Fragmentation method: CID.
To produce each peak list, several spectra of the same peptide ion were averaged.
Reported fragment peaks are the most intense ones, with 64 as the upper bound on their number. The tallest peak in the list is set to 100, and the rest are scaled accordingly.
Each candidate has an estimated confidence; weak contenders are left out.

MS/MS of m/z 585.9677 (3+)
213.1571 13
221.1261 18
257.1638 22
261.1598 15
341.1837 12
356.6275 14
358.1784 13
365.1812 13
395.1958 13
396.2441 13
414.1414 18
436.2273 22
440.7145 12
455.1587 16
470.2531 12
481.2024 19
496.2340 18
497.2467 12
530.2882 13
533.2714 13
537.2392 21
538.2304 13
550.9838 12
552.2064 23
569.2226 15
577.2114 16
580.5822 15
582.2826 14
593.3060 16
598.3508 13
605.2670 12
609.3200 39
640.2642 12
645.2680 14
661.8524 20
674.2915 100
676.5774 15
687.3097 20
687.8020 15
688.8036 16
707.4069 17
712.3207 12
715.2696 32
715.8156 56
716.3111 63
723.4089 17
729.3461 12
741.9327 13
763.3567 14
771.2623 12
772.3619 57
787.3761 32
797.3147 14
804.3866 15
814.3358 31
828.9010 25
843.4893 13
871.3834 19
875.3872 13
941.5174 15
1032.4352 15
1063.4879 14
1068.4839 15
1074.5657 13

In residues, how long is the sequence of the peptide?
The peptide is 14 residues long.

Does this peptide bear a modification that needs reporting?
Yes, it has carbamidomethylation on C13.

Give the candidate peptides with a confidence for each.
{"VLLGFYEFLHTTC[Carbamidomethyl]R": "very strong"}

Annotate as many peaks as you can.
{"b2": 213.1571, "y4": 537.2392, "y9-NH3(2+)": 605.2670, "y5": 674.2915, "y10(2+)": 687.3097, "y10(2+) iso1": 687.8020, "y11(2+)": 715.8156, "y11(2+) iso1": 716.3111, "y12-H2O(2+)": 763.3567, "y12(2+)": 772.3619, "y6": 787.3761, "y13(2+)": 828.9010, "y8": 1063.4879}

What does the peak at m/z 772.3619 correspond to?
mz=772.3619; ion=y12(2+); description=the last 12 residues (LGFYEFLHTTCR), charge 2+

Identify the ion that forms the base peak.
At m/z 674.2915 the ion is y5, which denotes the last 5 residues (HTTCR), charge 1+.